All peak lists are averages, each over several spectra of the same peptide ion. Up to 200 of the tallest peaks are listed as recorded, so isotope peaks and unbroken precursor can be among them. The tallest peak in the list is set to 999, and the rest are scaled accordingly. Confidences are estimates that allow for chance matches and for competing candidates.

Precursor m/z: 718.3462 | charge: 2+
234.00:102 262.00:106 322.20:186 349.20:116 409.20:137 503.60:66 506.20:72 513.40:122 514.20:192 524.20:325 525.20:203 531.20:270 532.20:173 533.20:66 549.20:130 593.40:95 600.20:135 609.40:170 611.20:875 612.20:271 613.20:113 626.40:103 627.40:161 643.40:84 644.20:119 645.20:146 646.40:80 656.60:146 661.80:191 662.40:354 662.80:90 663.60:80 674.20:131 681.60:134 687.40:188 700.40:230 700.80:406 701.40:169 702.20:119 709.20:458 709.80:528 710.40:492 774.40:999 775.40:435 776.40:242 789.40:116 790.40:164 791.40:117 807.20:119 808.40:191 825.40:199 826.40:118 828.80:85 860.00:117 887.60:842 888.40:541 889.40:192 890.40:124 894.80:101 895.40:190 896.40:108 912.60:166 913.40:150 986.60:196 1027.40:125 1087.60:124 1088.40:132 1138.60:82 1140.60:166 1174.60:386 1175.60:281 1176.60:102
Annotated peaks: 322.20 [y2] | 409.20 [y3] | 524.20 [y4] | 611.20 [y5] | 774.40 [y6] | 887.60 [y7] | 986.60 [y8] | 1087.60 [y9] | 1174.60 [y10] | 262.00 [b2] | 349.20 [b3] | 549.20 [b5] | 662.40 [b6] | 825.40 [b7] | 912.60 [b8] | 1027.40 [b9] | 506.20 [y4-18] | 593.40 [y5-18] | 531.20 [b5-18] | 808.40 [b7-17] | 895.40 [b8-17] | 709.80 [precursor-18(2+)] | 612.20 [y5 M+1] | 775.40 [y6 M+1] | 826.40 [b7 M+1] | 888.40 [y7 M+1] | 896.40 [b8-17 M+1] | 1175.60 [y10 M+1]
Top hit: NFSTVLYSDSFR [99%]
Mods: none
Elemental formula: C65H94N16O21
Monoisotopic mass: 1434.6779 Da
Bond coverage: 9 of 11

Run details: Organism of origin: Danio rerio. The experiment used CID for fragmentation. The fragment scans are low resolution (about ±0.5 m/z).